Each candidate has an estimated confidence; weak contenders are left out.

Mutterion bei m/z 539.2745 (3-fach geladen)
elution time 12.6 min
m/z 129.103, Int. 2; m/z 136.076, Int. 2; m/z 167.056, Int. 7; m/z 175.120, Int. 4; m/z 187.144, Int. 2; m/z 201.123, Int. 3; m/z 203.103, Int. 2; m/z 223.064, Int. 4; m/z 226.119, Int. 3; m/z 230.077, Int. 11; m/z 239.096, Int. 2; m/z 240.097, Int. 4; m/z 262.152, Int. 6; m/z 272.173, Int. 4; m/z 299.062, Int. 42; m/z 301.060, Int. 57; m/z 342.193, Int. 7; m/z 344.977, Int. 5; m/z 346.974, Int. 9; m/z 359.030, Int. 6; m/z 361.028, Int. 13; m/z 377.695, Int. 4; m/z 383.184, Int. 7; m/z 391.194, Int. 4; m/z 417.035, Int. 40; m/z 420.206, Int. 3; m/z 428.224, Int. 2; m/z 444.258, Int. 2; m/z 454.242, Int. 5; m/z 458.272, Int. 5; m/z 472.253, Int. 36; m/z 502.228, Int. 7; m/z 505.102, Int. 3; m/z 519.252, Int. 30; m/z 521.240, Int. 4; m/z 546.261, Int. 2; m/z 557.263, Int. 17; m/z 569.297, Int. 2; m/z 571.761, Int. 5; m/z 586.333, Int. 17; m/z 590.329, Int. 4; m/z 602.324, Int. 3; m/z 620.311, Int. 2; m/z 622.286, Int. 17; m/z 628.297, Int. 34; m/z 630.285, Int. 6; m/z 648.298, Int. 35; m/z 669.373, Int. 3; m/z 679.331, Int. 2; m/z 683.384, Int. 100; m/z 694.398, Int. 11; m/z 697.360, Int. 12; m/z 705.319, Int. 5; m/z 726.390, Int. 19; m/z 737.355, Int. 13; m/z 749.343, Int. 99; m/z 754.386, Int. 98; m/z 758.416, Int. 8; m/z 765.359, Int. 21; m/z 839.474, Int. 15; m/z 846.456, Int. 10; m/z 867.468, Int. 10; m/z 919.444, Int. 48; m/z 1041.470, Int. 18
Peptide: DRVTPQGLTEQESR
ID confidence: 0.99
Formula: C65H110N22O26 | Matched intensity: 47% | Bonds covered: 10 of 13 | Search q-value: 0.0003 | Residues the ladder does not order: D1-T4
Marked peaks: 175.120 [y1], 262.152 [y2], 391.194 [y3], 519.252 [y4], 648.298 [y5], 749.343 [y6], 919.444 [y8], 472.253 [b4], 569.297 [b5], 697.360 [b6], 754.386 [b7], 377.695 [b7(2+)], 867.468 [b8], 502.228 [y4-NH3], 630.285 [y5-H2O], 454.242 [b4-H2O], 737.355 [b7-NH3], 444.258 [a4], 669.373 [a6], 726.390 [a7], 839.474 [a8], 201.123 [int. VT], 226.119 [int. PQ]
Apparently also in the isolation window: TGTITTFEHAHNMR, 3+, precursor 539.26. Ions: 420.206 [y3], 557.263 [y4], 628.297 [y5], 765.359 [y6], 1041.470 [y8]

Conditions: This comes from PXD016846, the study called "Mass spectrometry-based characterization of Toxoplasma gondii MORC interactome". The study's record names Toxoplasma gondii RH and Toxoplasma gondii PRU. Conditions of this sample: genotype: HA-Flag-tagged MORC, ku80 knockout; material: parasite cell extract, affinity purified eluate gel band; treatment: anti-FLAG pull-down of MORC. Peptides were generated by digestion with trypsin.